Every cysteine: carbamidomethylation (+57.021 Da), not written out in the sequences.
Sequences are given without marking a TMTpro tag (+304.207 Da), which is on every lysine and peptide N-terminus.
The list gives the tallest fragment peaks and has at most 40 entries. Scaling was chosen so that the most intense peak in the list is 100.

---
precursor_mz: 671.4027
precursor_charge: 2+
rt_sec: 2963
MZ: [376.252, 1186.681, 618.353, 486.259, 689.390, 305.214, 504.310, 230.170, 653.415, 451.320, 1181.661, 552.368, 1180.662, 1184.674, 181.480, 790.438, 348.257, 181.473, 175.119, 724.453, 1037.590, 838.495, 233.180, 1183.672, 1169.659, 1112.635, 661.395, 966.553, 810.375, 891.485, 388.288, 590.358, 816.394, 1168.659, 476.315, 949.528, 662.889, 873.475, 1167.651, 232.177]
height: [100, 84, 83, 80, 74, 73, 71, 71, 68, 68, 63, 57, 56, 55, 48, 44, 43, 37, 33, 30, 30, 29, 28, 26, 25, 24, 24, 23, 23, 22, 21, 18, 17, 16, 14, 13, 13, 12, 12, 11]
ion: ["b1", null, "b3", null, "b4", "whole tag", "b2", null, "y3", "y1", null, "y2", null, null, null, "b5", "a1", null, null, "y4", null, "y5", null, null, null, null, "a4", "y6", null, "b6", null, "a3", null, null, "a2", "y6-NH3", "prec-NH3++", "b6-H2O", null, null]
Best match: AQNATTK (0.99)
Modified residues: only the fixed ones
Molecular formula: C45[13C]14H102N12[15N]4O18
Matched intensity: 54%

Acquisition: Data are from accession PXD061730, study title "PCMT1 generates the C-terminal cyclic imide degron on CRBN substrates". Organisms in this study: Homo sapiens and Mus musculus. Sample conditions: run type: fraction series; material: hippocampus; tmt channels: wild type and Crbn knockout mice (4 each); fraction: 7. For digestion, trypsin was used. The fragmentation method was HCD, and the measurements were made on Orbitrap Eclipse.